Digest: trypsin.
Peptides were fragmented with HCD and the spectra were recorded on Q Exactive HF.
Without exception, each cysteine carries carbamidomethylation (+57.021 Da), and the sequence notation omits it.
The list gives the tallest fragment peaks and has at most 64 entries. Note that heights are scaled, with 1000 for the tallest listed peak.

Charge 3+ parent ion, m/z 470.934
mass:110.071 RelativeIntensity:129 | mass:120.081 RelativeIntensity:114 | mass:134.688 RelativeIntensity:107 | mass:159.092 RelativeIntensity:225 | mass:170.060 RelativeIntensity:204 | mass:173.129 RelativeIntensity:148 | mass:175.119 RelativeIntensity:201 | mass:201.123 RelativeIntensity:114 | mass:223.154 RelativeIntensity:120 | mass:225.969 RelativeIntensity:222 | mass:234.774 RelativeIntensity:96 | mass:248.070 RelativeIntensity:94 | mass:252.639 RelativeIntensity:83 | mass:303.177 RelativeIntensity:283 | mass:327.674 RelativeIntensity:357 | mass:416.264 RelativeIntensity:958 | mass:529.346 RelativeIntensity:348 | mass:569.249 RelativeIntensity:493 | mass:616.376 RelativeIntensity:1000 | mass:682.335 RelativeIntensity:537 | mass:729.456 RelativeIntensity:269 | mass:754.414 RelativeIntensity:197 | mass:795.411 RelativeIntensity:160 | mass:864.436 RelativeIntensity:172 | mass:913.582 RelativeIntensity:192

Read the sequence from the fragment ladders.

A precursor at m/z 470.934 with charge 3+ means a neutral mass of 1409.780 Da.

With water plus a proton (19.018) as the starting point, the y ladder from the C-terminus reads:
y1 175.119: +156.101 = R
y2 303.177: +128.058 = Q
y3 416.264: +113.087 = L/I
y4 529.346: +113.082 = L/I
y5 616.376: +87.030 = S
y6 729.456: +113.080 = L/I
y8 913.582: +184.126 = possibly A + L/I (order not shown)
From the last y ion to the intact peptide (MH+): 497.21 = an unread stretch

b-ion series, N-terminus onward, starting at 1.007 (a proton):
b2 248.070: +247.063 = possibly C(+57.02) + S (order not shown)
b? 569.249: +321.179 = an unread stretch
b? 682.335: +113.086 = L/I
b? 795.411: +113.076 = L/I

From b 248.070, y 913.582 and the neutral mass: 250.14 = possibly H + L/I (order not shown)
From b 569.249, y 913.582 and the neutral mass: 71.04 = A

From these steps alone: (247.063 Da)(250.14 Da)ALLSLLQR. Leu and Ile weigh the same, so both are written L.

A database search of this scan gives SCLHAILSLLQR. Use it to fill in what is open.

247.063 = SC[Carbamidomethyl] (calculated 247.063)
250.14 = LH (calculated 250.143)
The peptide's calculated mass is 1409.781 Da.

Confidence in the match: confident, 99%
Peak labels: y(5)+ = 616.376, y(3)+ = 416.264, b(6)+ = 682.335, b(5)+ = 569.249, y(4)+ = 529.346, y(2)+ = 303.177, y(6)+ = 729.456, y(1)+ = 175.119, y(8)+ = 913.582, b(8)-H2O+ = 864.436, b(7)+ = 795.411, internal LS-CO = 173.129, immonium H = 110.071, internal LS = 201.123, b(2)+ = 248.070